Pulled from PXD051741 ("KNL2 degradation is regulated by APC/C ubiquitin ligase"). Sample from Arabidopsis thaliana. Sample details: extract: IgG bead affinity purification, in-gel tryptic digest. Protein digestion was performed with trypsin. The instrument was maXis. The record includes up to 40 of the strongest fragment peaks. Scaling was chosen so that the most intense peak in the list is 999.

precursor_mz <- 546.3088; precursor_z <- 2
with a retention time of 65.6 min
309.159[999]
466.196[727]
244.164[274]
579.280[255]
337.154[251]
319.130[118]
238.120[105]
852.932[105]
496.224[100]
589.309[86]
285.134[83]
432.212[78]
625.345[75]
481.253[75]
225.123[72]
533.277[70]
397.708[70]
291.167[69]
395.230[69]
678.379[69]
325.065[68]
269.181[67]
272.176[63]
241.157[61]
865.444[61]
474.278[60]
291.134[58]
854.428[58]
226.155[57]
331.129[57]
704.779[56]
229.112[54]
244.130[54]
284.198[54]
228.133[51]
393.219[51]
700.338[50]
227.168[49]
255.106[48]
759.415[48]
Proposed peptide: (+26.02)-FYEILGVPK
Confidence: good
Runners-up: none close
Modifications: an acetaldehyde adduct on the N-terminus | Cleavages seen: 4 of 8 | Observed mass: 1090.603 Da
Fragment annotation:
309.159[999] a2
466.196[727] b3
244.164[274] y2
579.280[255] b4
337.154[251] b2
319.130[118] ?
238.120[105] ?
852.932[105] ?
496.224[100] ?
589.309[86] ?
285.134[83] ?
432.212[78] ?
625.345[75] ?
481.253[75] ?
225.123[72] ?
533.277[70] ?
397.708[70] ?
291.167[69] ?
395.230[69] ?
678.379[69] ?
325.065[68] ?
269.181[67] ?
272.176[63] ?
241.157[61] ?
865.444[61] ?
474.278[60] ?
291.134[58] ?
854.428[58] ?
226.155[57] y2-H2O
331.129[57] ?
704.779[56] ?
229.112[54] ?
244.130[54] ?
284.198[54] int ILG
228.133[51] ?
393.219[51] ?
700.338[50] ?
227.168[49] ?
255.106[48] ?
759.415[48] ?